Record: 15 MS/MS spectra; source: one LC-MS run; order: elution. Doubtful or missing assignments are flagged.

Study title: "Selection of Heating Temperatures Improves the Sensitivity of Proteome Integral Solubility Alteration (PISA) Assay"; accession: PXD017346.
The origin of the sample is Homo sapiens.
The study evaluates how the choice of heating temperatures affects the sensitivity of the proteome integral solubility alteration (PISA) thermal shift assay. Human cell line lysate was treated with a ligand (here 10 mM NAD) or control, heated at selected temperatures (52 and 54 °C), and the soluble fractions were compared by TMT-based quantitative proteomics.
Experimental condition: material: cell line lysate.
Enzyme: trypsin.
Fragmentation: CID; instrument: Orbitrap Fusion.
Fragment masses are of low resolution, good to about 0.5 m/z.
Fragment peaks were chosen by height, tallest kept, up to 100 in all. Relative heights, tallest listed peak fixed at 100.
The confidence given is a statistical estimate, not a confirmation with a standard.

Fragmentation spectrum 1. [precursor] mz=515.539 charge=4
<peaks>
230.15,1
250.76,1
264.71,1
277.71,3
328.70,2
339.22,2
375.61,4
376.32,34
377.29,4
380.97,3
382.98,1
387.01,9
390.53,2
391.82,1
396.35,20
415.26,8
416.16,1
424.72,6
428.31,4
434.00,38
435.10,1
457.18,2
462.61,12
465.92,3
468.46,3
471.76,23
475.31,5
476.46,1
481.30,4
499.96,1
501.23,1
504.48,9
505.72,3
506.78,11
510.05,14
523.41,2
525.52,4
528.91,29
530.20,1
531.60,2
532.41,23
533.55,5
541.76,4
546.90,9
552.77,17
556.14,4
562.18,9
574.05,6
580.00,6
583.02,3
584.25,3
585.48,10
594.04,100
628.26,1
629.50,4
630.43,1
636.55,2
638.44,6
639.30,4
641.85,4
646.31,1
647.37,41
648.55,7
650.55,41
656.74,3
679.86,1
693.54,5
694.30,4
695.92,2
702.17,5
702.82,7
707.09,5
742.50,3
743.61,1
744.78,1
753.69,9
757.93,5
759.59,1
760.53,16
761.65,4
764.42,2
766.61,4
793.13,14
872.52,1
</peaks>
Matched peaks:
mz,ion
376.32,y(1) +K[TMT6plex]
475.31,y(2) +V
532.41,y(3) +G
647.37,y(4) +D
760.53,y(5) +I
415.26,b(2) +[TMT6plex]-NA
594.04,b(8)++
650.55,b(9)++ +I
707.09,b(10)++ +I
764.42,b(11)++ +D
793.13,b(12)++ +G
742.50,y(5)-H2O
377.29,y(1) isotope
416.16,b(2) isotope
476.46,y(2) isotope
533.55,y(3) isotope
648.55,y(4) isotope
743.61,y(5)-H2O isotope
761.65,y(5) isotope
Call: [TMT6plex]-NALQQENHIIDGVK[TMT6plex] plus a sodium ion in place of a proton (+21.982 Da), site not determined
Match probability: 0.90
Also possible: none
Protein match: SRA stem-loop-interacting RNA-binding protein, mitochondrial (SLIRP, Q9GZT3) | Observed mass: 2058.127 Da

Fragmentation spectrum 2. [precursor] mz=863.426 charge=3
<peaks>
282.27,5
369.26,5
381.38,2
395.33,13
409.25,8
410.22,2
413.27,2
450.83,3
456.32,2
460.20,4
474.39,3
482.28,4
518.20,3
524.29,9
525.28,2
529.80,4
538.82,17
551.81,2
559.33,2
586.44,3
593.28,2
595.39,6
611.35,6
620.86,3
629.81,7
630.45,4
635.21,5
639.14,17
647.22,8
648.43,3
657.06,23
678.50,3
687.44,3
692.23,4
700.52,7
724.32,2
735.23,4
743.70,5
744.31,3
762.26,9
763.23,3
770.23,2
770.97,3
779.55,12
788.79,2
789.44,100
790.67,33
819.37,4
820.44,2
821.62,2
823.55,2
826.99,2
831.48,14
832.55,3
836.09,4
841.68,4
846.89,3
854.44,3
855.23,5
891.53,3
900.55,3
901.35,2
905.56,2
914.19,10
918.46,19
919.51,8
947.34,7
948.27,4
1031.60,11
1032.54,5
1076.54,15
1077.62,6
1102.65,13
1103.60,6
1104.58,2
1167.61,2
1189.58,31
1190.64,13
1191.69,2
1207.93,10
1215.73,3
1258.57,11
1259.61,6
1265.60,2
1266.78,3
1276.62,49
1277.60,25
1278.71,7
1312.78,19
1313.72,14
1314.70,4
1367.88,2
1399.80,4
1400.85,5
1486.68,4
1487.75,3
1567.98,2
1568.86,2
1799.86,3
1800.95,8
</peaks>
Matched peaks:
mz,ion
409.25,y(3) +PHR
789.44,y(7)
395.33,y(7)++
918.46,y(8) +E
1031.60,y(9) +L
1102.65,y(10) +A
1215.73,y(11) +I
1312.78,y(12) +P
657.06,y(12)++
1399.80,y(13) +S
700.52,y(13)++
821.62,y(15)++ +EL
914.19,y(17)++ +GQ
518.20,b(2) +[TMT6plex]-C[Carbamidomethyl]Q
647.22,b(3) +E
762.26,b(4) +N[Deamidated]
819.37,b(5) +G
947.34,b(6) +Q
1076.54,b(7) +E
538.82,b(7)++
1189.58,b(8) +L
1276.62,b(9) +S
687.44,b(10)++ +P
1486.68,b(11) +I
779.55,b(12)++ +A
836.09,b(13)++ +L
1799.86,b(14) +E
1207.93,b(20)++
1258.57,b(9)-H2O
826.99,b(13)-H2O++
891.53,b(14)-H2O++
410.22,y(3) isotope
763.23,b(4) isotope
820.44,b(5) isotope
948.27,b(6) isotope
1032.54,y(9) isotope
1077.62,b(7) isotope
1103.60,y(10) isotope
1190.64,b(8) isotope
1277.60,b(9) isotope
1313.72,y(12) isotope
1487.75,b(11) isotope
Call: [TMT6plex]-C[Carbamidomethyl]QEN[Deamidated]GQELSPIALEPGPEPHR
Match probability: 0.98
Also possible: none
Calculated mass: 2587.2540 Da | Backbone bonds with an ion: 15 of 20 | Protein match: Isoform 2 of Ubiquitin carboxyl-terminal hydrolase 19 (USP19, O94966-2) | Observed mass: 2587.256 Da

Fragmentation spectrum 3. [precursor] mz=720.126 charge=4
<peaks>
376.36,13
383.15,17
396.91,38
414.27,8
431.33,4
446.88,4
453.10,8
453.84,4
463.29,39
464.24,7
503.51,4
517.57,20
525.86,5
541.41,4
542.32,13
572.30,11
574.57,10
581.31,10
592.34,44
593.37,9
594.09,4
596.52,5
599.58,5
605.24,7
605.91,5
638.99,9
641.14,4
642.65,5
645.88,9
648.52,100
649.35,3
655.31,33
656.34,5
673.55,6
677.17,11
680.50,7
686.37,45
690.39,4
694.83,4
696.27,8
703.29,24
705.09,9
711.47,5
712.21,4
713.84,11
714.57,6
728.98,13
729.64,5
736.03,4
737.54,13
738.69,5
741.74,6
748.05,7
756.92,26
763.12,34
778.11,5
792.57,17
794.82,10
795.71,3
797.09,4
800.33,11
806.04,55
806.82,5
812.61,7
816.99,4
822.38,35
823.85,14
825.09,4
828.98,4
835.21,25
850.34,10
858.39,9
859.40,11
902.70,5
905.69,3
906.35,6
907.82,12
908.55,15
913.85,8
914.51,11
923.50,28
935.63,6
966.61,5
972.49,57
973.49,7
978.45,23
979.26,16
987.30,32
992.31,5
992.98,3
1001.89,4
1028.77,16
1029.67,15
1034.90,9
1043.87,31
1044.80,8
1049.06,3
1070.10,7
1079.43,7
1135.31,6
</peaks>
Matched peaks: none made
Call: not identified
Observed mass: 2876.475 Da

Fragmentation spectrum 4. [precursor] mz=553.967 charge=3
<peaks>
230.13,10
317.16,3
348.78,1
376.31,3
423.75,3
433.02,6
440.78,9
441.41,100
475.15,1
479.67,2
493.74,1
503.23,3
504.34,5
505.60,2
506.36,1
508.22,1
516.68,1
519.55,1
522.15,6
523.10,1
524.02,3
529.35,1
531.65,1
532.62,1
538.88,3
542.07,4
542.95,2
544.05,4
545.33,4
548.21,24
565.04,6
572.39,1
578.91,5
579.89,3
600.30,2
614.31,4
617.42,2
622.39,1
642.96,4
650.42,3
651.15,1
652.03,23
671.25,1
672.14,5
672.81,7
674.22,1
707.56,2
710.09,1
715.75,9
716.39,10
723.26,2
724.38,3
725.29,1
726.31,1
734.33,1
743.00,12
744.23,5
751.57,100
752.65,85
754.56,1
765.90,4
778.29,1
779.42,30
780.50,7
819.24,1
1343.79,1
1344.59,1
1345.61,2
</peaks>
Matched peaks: none made
Call: not identified
Observed mass: 1658.879 Da

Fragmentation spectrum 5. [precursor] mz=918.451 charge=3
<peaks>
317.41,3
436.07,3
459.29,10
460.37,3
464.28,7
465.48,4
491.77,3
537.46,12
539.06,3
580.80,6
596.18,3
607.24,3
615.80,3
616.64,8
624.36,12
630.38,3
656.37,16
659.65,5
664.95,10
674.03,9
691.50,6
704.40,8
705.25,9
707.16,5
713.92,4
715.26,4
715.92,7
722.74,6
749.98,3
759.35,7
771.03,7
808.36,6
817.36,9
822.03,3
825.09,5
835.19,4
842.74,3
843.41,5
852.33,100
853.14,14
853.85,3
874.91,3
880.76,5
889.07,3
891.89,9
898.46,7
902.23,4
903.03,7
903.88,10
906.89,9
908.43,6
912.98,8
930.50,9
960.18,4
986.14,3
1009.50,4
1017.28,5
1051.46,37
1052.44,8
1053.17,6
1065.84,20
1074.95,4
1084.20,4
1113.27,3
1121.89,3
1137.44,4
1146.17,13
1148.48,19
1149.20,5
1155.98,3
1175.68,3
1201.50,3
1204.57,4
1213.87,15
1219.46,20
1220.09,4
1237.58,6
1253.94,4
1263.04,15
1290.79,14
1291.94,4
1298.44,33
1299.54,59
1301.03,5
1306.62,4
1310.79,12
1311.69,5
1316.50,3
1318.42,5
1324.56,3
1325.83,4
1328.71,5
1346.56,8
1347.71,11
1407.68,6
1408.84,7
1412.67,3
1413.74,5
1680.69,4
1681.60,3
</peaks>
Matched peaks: none made
Call: no peptide assigned
Observed mass: 2752.331 Da

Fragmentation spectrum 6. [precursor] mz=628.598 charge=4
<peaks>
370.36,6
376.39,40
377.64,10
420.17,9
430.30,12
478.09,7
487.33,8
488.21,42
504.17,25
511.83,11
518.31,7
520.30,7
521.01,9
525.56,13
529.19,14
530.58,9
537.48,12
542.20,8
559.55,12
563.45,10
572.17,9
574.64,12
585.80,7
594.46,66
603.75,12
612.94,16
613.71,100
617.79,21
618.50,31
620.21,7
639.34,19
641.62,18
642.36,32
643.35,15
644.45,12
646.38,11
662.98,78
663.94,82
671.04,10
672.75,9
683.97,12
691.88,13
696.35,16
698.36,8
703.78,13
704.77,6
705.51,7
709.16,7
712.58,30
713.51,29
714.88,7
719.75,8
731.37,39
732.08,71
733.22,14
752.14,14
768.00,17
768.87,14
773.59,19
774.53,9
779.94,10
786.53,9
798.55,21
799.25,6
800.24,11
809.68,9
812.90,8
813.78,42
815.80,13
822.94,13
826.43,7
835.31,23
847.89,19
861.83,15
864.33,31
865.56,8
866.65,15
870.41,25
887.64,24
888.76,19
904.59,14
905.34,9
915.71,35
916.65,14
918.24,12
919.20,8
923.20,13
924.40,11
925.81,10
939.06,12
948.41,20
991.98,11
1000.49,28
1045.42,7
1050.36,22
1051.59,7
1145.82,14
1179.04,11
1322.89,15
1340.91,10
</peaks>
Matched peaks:
mz,ion
376.39,y(1) +K[TMT6plex]
613.71,y(9)++
662.98,y(10)++ +V
731.37,y(11)++ +H
488.21,y(11)+++
812.90,y(12)++ +Y
430.30,b(2) +[TMT6plex]-AE
642.36,b(4) +VI
773.59,b(5) +M
887.64,b(6) +N
594.46,b(8)++ +YH
672.75,b(10)++ +VG
798.55,b(12)++ +E[Cation:Na]T
904.59,b(14)++ +VL
948.41,b(15)++ +S
487.33,y(2)-NH3
870.41,y(13)++ or b(6)-NH3
643.35,b(4) isotope
774.53,b(5) isotope
Call: [TMT6plex]-AEVIMNYHVGETVLSLQK[TMT6plex] + a sodium ion in place of a proton (+21.982 Da) (site open)
Match probability: 0.90
Also possible: none
Protein match: Splicing factor 3B subunit 3 (SF3B3, Q15393) | Observed mass: 2510.363 Da

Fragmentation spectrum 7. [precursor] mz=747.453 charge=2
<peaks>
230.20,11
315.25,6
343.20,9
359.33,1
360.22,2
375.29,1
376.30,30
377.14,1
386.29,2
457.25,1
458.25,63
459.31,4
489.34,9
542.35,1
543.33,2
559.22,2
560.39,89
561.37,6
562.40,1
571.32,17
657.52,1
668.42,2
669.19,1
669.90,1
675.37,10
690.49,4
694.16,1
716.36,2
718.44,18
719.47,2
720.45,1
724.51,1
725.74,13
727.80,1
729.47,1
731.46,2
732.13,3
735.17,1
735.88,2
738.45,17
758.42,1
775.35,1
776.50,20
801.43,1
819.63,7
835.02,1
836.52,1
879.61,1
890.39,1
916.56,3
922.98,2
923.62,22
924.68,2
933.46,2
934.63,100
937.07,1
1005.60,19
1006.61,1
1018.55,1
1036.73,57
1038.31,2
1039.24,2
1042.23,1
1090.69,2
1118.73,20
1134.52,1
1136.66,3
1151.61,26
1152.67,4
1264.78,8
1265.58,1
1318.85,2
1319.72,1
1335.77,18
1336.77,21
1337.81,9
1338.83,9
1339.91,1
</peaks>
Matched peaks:
mz,ion
376.30,y(1) +K[TMT6plex]
489.34,y(2) +I
560.39,y(3) +A
675.37,y(4) +D
776.50,y(5) +T
923.62,y(6) +F
1036.73,y(7) +L
1151.61,y(8) +D
343.20,b(1) +[TMT6plex]-I
458.25,b(2) +D
571.32,b(3) +L
718.44,b(4) +F
819.63,b(5) +T
934.63,b(6) +D
1005.60,b(7) +A
1118.73,b(8) +I
916.56,b(6)-H2O
315.25,a(1)
690.49,a(4)
738.45,precursor-H2O++
377.14,y(1) isotope
459.31,b(2) isotope
561.37,y(3) isotope
719.47,b(4) isotope
924.68,y(6) isotope
1006.61,b(7) isotope
1152.67,y(8) isotope
Call: [TMT6plex]-IDLFTDAIK[TMT6plex]
Match probability: 0.99
Also possible: none
Calculated mass: 1492.8907 Da | Backbone bonds with an ion: 8 of 8 | Observed mass: 1492.891 Da

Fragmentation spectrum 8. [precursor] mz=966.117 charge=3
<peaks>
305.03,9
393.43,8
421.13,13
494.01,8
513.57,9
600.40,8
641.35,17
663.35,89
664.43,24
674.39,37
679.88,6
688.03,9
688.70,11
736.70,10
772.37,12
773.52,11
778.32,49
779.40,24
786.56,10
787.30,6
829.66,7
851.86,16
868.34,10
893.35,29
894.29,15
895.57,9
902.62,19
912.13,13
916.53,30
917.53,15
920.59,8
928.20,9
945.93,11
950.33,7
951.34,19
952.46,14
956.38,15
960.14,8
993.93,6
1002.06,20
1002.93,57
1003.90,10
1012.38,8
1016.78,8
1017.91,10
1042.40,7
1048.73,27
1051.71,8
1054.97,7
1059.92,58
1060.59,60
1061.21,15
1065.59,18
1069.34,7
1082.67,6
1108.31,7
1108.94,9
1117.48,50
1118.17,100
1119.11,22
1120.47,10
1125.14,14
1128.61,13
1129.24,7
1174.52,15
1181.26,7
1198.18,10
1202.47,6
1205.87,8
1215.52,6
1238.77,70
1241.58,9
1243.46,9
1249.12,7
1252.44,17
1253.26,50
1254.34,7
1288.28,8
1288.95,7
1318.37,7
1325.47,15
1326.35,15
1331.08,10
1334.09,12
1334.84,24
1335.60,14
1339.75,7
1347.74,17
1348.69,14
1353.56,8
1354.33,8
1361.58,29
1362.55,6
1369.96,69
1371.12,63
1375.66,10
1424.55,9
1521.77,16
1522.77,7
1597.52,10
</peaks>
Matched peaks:
mz,ion
421.13,y(3) +VFR
663.35,y(5) +IE
778.32,y(6) +D
893.35,y(7) +D
1065.59,y(9) +GD
674.39,y(11)++ +ME[Cation:Na]
772.37,y(13)++ +PV
1048.73,y(19)++
1128.61,y(20)++ +C[Carbamidomethyl]
1252.44,y(22)++ +TF
393.43,b(1) +[TMT6plex]-Y
641.35,b(3) +TF
1353.56,b(10)
916.53,b(14)++
1002.93,b(16)++ +GD
1059.92,b(17)++ +D
1117.48,b(18)++ +D
1174.52,b(19)++ +I
1238.77,b(20)++ +E
1288.28,b(21)++ +V
1361.58,b(22)++ +F
960.14,precursor-H2O+++
664.43,y(5) isotope
779.40,y(6) isotope
894.29,y(7) isotope
Call: [TMT6plex]-YTFC[Carbamidomethyl]PTGSPIPVMEGDDDIEVFR with a sodium ion in place of a proton (+21.982 Da) (unlocalised)
Match probability: 0.90
Also possible: none
Protein match: Bis(monoacylglycero)phosphate synthase CLN5 (CLN5, O75503) | Observed mass: 2895.329 Da

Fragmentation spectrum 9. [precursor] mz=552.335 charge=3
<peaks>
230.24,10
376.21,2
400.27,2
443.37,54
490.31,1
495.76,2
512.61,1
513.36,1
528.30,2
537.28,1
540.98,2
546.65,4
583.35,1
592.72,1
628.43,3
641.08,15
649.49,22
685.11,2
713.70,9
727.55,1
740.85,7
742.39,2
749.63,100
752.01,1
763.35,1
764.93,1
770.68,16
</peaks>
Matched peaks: none made
Call: none found
Observed mass: 1653.983 Da

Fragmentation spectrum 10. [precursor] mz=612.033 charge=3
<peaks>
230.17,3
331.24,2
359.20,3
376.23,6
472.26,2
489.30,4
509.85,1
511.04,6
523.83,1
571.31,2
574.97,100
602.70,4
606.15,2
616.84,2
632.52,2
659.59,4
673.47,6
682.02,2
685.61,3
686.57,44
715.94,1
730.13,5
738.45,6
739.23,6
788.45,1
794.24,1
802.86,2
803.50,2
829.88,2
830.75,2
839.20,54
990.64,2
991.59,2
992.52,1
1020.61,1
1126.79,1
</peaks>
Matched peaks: none made
Call: no peptide assigned
Observed mass: 1833.077 Da

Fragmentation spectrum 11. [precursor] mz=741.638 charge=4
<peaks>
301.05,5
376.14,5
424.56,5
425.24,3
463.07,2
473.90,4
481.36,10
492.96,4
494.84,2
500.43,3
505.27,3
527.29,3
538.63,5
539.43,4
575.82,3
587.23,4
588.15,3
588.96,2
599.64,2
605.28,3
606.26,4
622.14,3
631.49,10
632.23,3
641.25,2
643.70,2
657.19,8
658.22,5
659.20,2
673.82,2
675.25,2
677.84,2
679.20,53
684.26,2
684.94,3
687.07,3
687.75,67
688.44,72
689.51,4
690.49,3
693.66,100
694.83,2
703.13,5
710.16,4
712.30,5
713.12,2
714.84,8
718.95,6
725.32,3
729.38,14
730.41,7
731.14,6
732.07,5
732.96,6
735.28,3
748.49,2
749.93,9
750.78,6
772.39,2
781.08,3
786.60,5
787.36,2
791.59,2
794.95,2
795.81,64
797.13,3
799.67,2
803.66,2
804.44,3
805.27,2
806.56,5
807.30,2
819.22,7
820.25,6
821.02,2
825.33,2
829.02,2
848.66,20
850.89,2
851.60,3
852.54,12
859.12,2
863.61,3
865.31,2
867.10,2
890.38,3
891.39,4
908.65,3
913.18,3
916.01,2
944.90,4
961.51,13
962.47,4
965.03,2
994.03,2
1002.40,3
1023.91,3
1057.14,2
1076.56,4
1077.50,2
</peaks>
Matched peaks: none made
Call: no reliable match
Observed mass: 2962.523 Da

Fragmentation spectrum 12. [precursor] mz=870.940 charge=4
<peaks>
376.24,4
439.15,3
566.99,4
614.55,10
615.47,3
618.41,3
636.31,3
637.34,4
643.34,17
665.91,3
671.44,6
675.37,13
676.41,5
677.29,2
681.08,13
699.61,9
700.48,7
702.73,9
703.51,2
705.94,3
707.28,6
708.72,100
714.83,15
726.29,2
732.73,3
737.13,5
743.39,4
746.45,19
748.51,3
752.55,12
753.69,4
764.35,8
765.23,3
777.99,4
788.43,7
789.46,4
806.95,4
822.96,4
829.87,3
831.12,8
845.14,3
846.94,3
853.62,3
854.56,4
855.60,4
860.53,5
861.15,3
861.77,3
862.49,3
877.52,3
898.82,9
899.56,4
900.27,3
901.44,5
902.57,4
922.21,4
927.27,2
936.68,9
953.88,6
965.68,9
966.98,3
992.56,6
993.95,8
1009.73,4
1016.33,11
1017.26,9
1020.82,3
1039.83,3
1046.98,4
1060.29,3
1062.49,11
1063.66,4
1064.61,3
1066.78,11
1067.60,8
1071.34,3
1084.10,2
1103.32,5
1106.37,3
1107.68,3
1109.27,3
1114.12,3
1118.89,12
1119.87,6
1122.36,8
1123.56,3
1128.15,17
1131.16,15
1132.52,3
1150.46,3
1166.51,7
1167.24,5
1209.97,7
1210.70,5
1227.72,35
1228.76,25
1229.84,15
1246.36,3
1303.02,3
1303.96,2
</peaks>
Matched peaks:
mz,ion
675.37,y(6)
788.43,y(7) +I
901.44,y(8) +L
1227.72,y(11) +PND
614.55,y(11)++
965.68,y(17)++
1066.78,y(19)++ +TT
636.31,b(3) +[TMT6plex]-GYW
764.35,b(5) +AG
877.52,b(6) +L
992.56,b(7) +D
746.45,b(5)-H2O
1016.33,y(18)++ or y(9)
1062.49,b(18)-NH3++ or b(18)-H2O++
1118.89,b(19)-H2O++ or b(19)-NH3++
676.41,y(6) isotope
765.23,b(5) isotope
789.46,y(7) isotope
1228.76,y(11) isotope
Call: [TMT6plex]-GYWAGLDASAQTTSHELTIPNDLIGC[Carbamidomethyl]IIGR with a sodium ion in place of a proton (+21.982 Da); the site is not settled
Match probability: 0.90
Also possible: none
Observed mass: 3479.731 Da

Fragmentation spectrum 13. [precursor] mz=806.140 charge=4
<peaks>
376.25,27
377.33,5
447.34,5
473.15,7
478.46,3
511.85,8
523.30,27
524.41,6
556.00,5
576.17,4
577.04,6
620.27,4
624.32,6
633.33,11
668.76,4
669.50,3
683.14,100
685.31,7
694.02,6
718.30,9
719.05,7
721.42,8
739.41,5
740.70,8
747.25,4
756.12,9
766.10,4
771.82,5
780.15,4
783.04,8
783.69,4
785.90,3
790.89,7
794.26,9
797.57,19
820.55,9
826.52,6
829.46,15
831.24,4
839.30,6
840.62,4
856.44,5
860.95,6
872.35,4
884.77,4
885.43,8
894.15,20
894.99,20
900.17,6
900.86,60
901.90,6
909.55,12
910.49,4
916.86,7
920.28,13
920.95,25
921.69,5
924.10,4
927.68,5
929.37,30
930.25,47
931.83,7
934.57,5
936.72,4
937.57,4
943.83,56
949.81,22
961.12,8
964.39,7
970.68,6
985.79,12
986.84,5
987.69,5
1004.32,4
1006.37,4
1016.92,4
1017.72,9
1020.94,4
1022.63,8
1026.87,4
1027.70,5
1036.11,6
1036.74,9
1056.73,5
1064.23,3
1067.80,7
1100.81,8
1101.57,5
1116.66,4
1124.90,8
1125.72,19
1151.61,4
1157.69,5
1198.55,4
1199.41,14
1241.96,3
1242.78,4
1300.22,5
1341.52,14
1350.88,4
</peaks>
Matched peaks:
mz,ion
376.25,y(1) +K[TMT6plex]
523.30,y(2) +F
624.32,y(3) +T
739.41,y(4) +D
826.52,y(5) +S
756.12,y(11)++
829.46,y(12)++ +F
894.15,y(13)++ +E
929.37,y(14)++ +A
620.27,b(3) +[TMT6plex]-IYN
909.55,b(5) +C[Carbamidomethyl]E
1022.63,b(6) +L
1151.61,b(7) +E
633.33,b(8)++ +N
683.14,b(9)++ +V
718.30,b(10)++ +A
949.81,b(14)++
820.55,y(12)-H2O++
377.33,y(1) isotope
524.41,y(2) isotope
910.49,b(5) isotope
Call: [TMT6plex]-IYNC[Carbamidomethyl]ELENVAEFEGLTDFSDTFK[TMT6plex] and a sodium ion in place of a proton (+21.982 Da), position not fixed by the fragments
Match probability: 0.90
Also possible: none
Protein match: Myoferlin (MYOF, Q9NZM1) | Observed mass: 3220.531 Da

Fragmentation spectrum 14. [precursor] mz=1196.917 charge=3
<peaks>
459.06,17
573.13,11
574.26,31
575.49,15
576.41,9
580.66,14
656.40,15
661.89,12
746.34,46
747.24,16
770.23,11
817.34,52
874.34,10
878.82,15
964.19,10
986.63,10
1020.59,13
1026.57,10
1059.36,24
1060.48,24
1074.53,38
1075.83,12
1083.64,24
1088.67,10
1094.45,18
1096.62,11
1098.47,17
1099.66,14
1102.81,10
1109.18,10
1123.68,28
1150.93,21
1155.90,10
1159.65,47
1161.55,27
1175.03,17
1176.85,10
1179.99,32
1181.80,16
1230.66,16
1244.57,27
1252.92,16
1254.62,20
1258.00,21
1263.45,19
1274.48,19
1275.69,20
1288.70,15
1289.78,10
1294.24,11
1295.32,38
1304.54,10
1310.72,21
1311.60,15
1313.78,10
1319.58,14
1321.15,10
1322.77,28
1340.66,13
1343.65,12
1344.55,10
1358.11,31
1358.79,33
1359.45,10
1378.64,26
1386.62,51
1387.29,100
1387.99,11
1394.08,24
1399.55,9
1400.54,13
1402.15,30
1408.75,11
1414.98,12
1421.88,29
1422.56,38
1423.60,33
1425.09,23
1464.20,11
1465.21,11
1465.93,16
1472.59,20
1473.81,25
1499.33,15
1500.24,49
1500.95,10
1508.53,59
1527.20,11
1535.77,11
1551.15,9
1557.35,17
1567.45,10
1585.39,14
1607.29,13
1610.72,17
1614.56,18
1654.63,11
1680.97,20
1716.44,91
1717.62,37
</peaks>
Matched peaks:
mz,ion
746.34,y(4)
874.34,y(5) +Q
1096.62,y(7) +AE[Cation:Na]
1310.72,y(9) +TL
1059.36,y(15)++
1123.68,y(16)++ +E
1179.99,y(17)++ +L
1386.62,y(21)++
1508.53,y(23)++ +QD
459.06,b(2) +[TMT6plex]-TQ
574.26,b(3) +D
817.34,b(5) +QD
1159.65,b(8) +ENV
1230.66,b(9) +A
1343.65,b(10) +L
1472.59,b(11) +E
1083.64,b(16)++
1358.11,b(21)++
1422.56,b(22)++ +Q
1527.20,b(24)++ +PI
1607.29,b(25)++ +C[Carbamidomethyl]
1074.53,b(16)-H2O++
747.24,y(4) isotope
1311.60,y(9) isotope
1344.55,b(10) isotope
Call: [TMT6plex]-TQDQDENVALEAC[Carbamidomethyl]EFWLTLAEQPIC[Carbamidomethyl]K[TMT6plex] plus a sodium ion in place of a proton (+21.982 Da), site not determined
Match probability: 0.90
Also possible: none
Protein match: Transportin-1 (TNPO1, Q92973) | Observed mass: 3587.729 Da

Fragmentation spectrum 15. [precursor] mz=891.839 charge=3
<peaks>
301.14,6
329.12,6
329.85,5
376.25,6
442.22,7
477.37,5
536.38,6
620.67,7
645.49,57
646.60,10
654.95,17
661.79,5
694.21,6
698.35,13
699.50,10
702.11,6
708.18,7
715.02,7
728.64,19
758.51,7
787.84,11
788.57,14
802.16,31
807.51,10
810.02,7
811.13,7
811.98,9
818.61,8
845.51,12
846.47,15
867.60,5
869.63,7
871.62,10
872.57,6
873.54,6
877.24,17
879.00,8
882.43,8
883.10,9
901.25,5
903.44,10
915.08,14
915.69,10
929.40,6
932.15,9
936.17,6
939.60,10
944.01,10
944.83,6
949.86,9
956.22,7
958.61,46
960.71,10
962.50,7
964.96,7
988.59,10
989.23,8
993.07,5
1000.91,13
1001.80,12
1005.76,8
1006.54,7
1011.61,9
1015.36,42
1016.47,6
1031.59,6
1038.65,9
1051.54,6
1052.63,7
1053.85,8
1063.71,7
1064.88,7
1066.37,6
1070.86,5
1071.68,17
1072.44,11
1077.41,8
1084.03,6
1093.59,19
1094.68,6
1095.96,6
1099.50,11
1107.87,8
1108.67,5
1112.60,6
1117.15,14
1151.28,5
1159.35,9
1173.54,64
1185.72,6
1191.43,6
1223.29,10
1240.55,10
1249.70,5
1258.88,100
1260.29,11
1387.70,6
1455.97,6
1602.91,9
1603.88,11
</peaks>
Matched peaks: none made
Call: unknown
Observed mass: 2672.495 Da